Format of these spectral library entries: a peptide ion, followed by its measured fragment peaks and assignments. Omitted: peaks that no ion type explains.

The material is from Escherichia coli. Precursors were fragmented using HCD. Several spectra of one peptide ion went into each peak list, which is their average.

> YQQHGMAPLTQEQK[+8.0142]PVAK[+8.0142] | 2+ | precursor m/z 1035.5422
101.071,23 immonium Q;
110.071,51 immonium H;
136.075,39 immonium Y;
137.116,69 y1-H2O;
155.127,16 y1;
169.133,28 int(PV-CO);
195.087,16 int(HG);
197.128,34 int(PV);
208.153,8 y2-H2O;
211.144,7 int(PL);
226.164,62 y2;
230.113,16 int(TQ);
266.124,8 int(QH);
268.165,36 int(PVA);
275.102,7 b2-NH3;
292.129,42 b2;
325.233,6 y3;
326.128,14 int(HGM);
333.237,7 int(K[+8.0142]PV);
397.165,25 int(HGMA);
404.274,16 y4-H2O;
420.187,23 b3;
422.284,100 y4;
440.251,13 int(PLTQ);
487.212,7 int(TQEQ);
529.253,7 a4;
557.246,22 b4;
558.394,21 y5;
569.292,16 int(PLTQE);
614.267,23 b5;
697.349,25 int(PLTQEQ);
717.309,8 a6;
745.308,22 b6;
816.347,48 b7;
825.947,7 y15++;
1254.739,13 y11;
1255.735,16 y11 isotope
Certainty: 0.99